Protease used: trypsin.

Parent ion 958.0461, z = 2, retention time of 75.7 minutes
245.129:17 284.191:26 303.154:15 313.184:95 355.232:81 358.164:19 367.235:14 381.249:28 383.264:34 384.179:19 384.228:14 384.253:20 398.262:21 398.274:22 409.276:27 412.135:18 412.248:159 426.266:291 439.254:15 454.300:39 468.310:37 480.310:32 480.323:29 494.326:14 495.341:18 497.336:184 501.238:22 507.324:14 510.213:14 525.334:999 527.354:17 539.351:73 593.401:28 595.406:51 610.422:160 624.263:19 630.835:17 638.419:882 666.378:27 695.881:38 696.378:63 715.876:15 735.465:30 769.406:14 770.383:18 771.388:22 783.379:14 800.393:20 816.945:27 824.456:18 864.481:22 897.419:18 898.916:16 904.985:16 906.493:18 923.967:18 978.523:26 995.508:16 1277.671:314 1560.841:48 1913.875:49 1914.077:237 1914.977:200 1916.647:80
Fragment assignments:
| m/z | ion |
|---|---|
| 666.378 | y6 |
| 864.481 | y8 |
| 978.523 | y9 |
| 1277.671 | y12 |
| 695.881 | y13^2 |
| 1560.841 | y15 |
| 284.191 | b3 |
| 355.232 | b4 |
| 426.266 | b5 |
| 525.334 | b6 |
| 638.419 | b7 |
| 735.465 | b8 |
| 630.835 | y12-NH3^2 |
| 507.324 | b6-H2O |
| 398.274 | a5 |
| 610.422 | a7 |
| 381.249 | int AVIP |
| 696.378 | y13^2 M+1 |
Suggested sequence: GLIAAVIPTTNPTSTAIFK
Match probability: 0.90
Modifications: none; Formula: C88H147N21O26; Calculated mass: 1914.0826 Da; Mass error: -2.6 ppm; Backbone bonds with an ion: 9 of 18; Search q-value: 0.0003